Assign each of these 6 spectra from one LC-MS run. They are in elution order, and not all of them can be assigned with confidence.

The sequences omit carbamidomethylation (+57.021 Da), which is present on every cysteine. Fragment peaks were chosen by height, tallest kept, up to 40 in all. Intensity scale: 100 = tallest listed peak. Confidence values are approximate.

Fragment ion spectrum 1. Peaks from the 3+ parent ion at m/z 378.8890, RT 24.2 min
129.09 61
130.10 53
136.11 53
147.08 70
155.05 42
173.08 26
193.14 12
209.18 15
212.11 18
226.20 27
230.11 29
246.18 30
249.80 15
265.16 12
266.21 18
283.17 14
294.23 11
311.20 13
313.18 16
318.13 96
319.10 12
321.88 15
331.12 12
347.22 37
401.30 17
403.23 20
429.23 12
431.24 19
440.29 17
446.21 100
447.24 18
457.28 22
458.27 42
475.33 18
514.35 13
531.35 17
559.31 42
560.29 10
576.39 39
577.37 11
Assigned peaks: y1 +K = 147.08, y2 +V = 246.18, y3 +T = 347.22, y4 +Q = 475.33, y5 +T = 576.39, b2 +KP = 226.20, b3 +G = 283.17, b4 +Y = 446.21, b5 +L = 559.31, y1-H2O = 129.09, y4-H2O = 457.28, b3-H2O = 265.16, b4-NH3 = 429.23, Y immonium = 136.11, b4 isotope = 447.24, b5 isotope = 560.29, y5 isotope = 577.37
Assignment: KPGYLTQTVK
Reliability: secure, 99%
Mass error: +0.6 ppm; Intensity explained: 51%; Source protein: Adenosylhomocysteinase (ahcY, A0ABU5LNU6); Measured neutral mass: 1133.645 Da

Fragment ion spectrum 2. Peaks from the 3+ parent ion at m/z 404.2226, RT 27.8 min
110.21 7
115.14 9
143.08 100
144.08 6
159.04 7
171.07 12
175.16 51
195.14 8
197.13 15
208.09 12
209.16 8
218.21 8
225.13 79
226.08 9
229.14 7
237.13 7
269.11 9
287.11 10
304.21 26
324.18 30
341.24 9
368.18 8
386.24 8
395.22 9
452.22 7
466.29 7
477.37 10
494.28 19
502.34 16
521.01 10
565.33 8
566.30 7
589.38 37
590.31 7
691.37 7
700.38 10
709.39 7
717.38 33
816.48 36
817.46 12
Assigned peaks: y1 +R = 175.16, y2 +E = 304.21, y4 +VV = 502.34, y5 +S = 589.38, y6 +Q = 717.38, y7 +V = 816.48, y8^2+ +H = 477.37, y9^2+ +S = 521.01, b2 +GL = 171.07, b4 +SH = 395.22, b5 +V = 494.28, b7 +QS = 709.39, y2-NH3 = 287.11, y3-NH3 = 386.24, y6-NH3 = 700.38, b7-H2O = 691.37, a2 = 143.08, H immonium = 110.21, y5 isotope = 590.31, y7 isotope = 817.46
Assignment: GLSHVQSVVER
Reliability: secure, 99%
Mass error: -0.5 ppm; Intensity explained: 62%; Measured neutral mass: 1209.646 Da

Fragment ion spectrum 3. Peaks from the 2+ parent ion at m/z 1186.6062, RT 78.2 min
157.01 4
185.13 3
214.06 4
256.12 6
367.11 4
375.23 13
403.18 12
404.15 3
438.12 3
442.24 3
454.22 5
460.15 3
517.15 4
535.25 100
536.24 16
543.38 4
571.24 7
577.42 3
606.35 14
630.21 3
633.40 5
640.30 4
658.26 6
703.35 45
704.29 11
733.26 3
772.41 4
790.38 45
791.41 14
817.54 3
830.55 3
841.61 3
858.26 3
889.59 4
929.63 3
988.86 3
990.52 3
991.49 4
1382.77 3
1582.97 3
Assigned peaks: y5 = 438.12, y6 +P = 535.25, y7 +A = 606.35, y8 +P = 703.35, y9 +S = 790.38, y10 +V = 889.59, y11 +T = 990.52, b2 +AL = 185.13, b13 = 1382.77, b15 +TV = 1582.97, y9-H2O = 772.41, a2 = 157.01, y6 isotope = 536.24, y8 isotope = 704.29, y9 isotope = 791.41
Assignment: ALEVQEIRDGTAVTVSPAPTGFGG
Reliability: uncertain, 45%
Competing matches: ALEVQELRDGTAVTVSPAPTGFGG (uncertain, 45%)
These differ only by I and L, which have the same mass.
Measured neutral mass: 2371.198 Da

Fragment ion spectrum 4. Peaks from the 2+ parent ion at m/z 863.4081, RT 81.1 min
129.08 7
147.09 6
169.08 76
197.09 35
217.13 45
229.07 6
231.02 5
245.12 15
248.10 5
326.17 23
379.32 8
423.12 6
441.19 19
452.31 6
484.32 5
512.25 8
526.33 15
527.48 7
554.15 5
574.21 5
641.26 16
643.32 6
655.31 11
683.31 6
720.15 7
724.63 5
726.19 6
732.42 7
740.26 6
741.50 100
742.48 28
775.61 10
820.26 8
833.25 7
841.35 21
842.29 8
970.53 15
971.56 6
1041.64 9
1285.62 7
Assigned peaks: y1 +K = 147.09, y2 +T = 248.10, y3 +M = 379.32, y4 +F = 526.33, y5 +E = 655.31, y7 +VS = 841.35, y8 +E = 970.53, y9 +A = 1041.64, y11 +ED = 1285.62, y11^2+ = 643.32, y13^2+ +PV = 741.50, b2 +IM = 245.12, b4 +PV = 441.19, y1-H2O = 129.08, y9-H2O^2+ = 512.25, y13-H2O^2+ = 732.42, b4-H2O = 423.12, a2 = 217.13, y4 isotope = 527.48, y7 isotope = 842.29, y8 isotope = 971.56
Assignment: IMPVEDAEVSEFMTK
Reliability: secure, 99%
Mass error: +0.9 ppm; Intensity explained: 55%; Measured neutral mass: 1724.802 Da

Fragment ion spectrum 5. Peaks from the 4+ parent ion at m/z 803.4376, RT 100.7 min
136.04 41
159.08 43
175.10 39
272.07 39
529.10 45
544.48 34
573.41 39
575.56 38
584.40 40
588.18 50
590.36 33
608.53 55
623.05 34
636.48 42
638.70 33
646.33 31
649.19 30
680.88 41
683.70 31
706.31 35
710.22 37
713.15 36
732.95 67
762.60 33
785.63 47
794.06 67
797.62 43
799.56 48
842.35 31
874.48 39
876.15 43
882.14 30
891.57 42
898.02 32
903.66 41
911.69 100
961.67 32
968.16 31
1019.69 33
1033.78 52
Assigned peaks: y1 +R = 175.10, y5 = 544.48, y9 = 842.35, y18^2+ = 876.15, y19^2+ +A = 911.69, y20^2+ +L = 968.16, y21^2+ +M = 1033.78, b5 = 575.56, b8 +PSD = 874.48, b9 +S = 961.67, b11^2+ +LA = 573.41, b20^2+ = 1019.69, Y immonium = 136.04
Assignment: GRFITPSDSLAMLAANAHLAPAYAGGLKGIAR
Reliability: probable, 90%
Mass error: +2.5 ppm; Intensity explained: 33%; Measured neutral mass: 3209.721 Da

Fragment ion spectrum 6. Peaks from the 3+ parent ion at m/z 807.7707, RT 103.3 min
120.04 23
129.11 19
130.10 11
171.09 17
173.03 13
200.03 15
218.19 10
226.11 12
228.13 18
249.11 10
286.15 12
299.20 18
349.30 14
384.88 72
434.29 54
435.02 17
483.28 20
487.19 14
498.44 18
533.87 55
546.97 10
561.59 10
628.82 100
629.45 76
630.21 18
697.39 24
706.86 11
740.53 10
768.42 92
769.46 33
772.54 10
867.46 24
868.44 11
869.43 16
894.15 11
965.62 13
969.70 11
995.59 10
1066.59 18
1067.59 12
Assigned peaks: y2 +AK = 218.19, y12^2+ = 628.82, b4 = 487.19, b6 +PI = 697.39, b6^2+ = 349.30, b7 +A = 768.42, b7^2+ = 384.88, b8 +V = 867.46, b8^2+ = 434.29, b9 +Q = 995.59, b9^2+ = 498.44, b10 +A = 1066.59, b10^2+ = 533.87, y1-H2O = 129.11, F immonium = 120.04, b7 isotope = 769.46, b8 isotope = 868.44, b10 isotope = 1067.59
Assignment: HAFMPIAVQAVPPAQFAAWVAAK
Reliability: probable, 90%
Mass error: +3.1 ppm; Intensity explained: 63%; Source protein: Cytochrome c oxidase subunit 2 (coxB, A0ABU5LV12); Measured neutral mass: 2420.290 Da

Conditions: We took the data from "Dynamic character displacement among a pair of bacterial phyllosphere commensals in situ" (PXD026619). Organisms in this study: Rhizobium sp. Leaf68 and Sphingomonas sp. Leaf257. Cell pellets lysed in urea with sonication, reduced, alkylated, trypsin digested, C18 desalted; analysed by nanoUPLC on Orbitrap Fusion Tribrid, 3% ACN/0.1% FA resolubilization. Proteins were cut into peptides with trypsin. Setup: Orbitrap Fusion, HCD. Fragment tolerance: 0.5 m/z.